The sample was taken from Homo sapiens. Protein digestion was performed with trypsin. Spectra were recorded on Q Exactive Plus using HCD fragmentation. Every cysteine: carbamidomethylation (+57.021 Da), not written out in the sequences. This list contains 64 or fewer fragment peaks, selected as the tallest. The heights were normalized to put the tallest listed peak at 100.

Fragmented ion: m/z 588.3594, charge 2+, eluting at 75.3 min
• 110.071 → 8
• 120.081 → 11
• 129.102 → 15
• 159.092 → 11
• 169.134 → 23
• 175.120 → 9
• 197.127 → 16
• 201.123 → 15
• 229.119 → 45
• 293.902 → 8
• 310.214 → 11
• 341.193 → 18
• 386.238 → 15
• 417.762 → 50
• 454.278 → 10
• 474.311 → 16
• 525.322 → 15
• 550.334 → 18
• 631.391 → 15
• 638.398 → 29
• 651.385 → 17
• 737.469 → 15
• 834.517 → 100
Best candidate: IDLPVLAIHGK
Match probability: 99%
Modified residues: none | Formula: C55H94N14O14 | Monoisotopic mass: 1174.7074 Da | Error: -2.7 ppm | Cleavages seen: 7 of 10 | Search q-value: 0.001 | From protein: ATP-dependent RNA helicase DDX18 (DDX18, Q9NVP1) | Protein positions: 448-458 | Peptide ends: one end was not made by the enzyme
Marked peaks: 110.071 [Imm-H] | 129.102 [y1-H2O] | 169.134 [internal-PV-CO] | 197.127 [internal-PV] | 201.123 [a2] | 229.119 [b2] | 310.214 [internal-LPV] | 341.193 [y3] | 417.762 [y8++] | 454.278 [y4] | 474.311 [y9++] | 525.322 [y5] | 631.391 [internal-PVLAIH] | 638.398 [y6] | 737.469 [y7] | 834.517 [y8]